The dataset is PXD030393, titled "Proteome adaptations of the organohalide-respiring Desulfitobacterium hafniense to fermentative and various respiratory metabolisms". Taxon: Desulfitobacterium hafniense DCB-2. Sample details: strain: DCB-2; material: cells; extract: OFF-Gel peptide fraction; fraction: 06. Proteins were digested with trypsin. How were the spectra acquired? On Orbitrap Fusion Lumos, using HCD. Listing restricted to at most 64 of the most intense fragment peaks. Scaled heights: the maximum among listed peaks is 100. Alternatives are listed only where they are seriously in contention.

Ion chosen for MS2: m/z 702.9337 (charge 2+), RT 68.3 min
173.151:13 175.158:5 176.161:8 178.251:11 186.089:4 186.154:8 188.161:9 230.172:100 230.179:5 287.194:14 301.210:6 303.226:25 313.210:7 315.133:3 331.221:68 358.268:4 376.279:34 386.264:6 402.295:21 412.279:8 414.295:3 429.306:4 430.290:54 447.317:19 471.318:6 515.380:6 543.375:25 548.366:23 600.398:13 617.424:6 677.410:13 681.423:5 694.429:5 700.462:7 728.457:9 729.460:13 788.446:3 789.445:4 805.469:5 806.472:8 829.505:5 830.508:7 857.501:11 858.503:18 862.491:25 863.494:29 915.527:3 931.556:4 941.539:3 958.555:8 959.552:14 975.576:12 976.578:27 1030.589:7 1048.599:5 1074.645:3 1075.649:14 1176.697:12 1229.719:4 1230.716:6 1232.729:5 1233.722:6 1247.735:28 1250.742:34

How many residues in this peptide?
It has 9 residues.

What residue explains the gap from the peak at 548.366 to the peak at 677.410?
The gap amounts to 129.044; the matching residue is glutamate (E) at residue mass 129.043.

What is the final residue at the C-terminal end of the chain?
K, lysine.

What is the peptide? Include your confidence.
(tmt)-TVLGQETAK(tmt)
Chance of being right: 99%

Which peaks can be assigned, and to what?
int. GQ at 186.089, intact tag at 230.172, a1 at 303.226, int. GQE at 315.133, b1 at 331.221, y1-H2O at 358.268, y1 at 376.279, a2 at 402.295, b2-H2O at 412.279, y2-H2O at 429.306, b2 at 430.290, y2 at 447.317, a3 at 515.380, b3 at 543.375, y3 at 548.366, b4 at 600.398, y4 at 677.410, a5 at 700.462, b5 at 728.457, y5-NH3 at 788.446, y5 at 805.469, a6 at 829.505, b6 at 857.501, y6 at 862.491, b7 at 958.555, y7 at 975.576, y8 at 1074.645

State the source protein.
ABC transporter substrate-binding protein (Dhaf_4553, B8FWQ6), residues 269 to 277.

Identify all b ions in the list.
b1, b2, b3, b4, b5, b6 and b7.

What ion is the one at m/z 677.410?
m/z 677.410 is due to y4, that is, the last 4 residues (ETAK), charge 1+.